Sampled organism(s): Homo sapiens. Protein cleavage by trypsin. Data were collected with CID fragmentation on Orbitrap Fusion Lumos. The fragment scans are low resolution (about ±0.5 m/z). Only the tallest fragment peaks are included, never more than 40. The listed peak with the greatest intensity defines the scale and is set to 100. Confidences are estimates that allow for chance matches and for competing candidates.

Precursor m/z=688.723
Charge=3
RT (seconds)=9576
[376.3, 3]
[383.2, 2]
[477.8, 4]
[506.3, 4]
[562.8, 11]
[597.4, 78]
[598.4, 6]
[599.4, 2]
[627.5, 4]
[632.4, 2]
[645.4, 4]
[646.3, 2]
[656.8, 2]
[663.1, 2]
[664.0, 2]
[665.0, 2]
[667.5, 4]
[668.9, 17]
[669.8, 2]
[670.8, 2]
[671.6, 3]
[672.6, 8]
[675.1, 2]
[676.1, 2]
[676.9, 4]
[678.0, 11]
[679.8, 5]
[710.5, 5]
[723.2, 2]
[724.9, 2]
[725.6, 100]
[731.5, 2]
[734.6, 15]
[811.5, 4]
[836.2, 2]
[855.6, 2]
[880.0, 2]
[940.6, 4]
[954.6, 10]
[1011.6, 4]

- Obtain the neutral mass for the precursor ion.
  It is 2063.147 Da, since (m/z − 1.00728) × 3 gives that value.

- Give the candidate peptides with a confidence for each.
  - (tmt)-ETGQPLVGIETLPPDLR, probability 99%

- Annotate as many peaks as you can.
  597.4 y5 | 811.5 y7 +TL | 940.6 y8 +E | 645.4 b4 | 855.6 b6 +PL | 954.6 b7 +V | 1011.6 b8 +G | 506.3 b8^2 | 562.8 b9^2 +I | 678.0 b11^2 +ET | 734.6 b12^2 +L | 668.9 b11-H2O^2 | 725.6 b12-H2O^2 | 598.4 y5 M+1 | 646.3 b4 M+1

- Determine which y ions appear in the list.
  y5, y7 and y8.

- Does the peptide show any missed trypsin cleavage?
  No, none.

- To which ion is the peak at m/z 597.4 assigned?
  m/z 597.4 is labelled y5, which refers to the last 5 residues (PPDLR), charge 1+.

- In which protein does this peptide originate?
  Ubiquitin carboxyl-terminal hydrolase 25 (USP25, Q9UHP3), residues 670 to 686.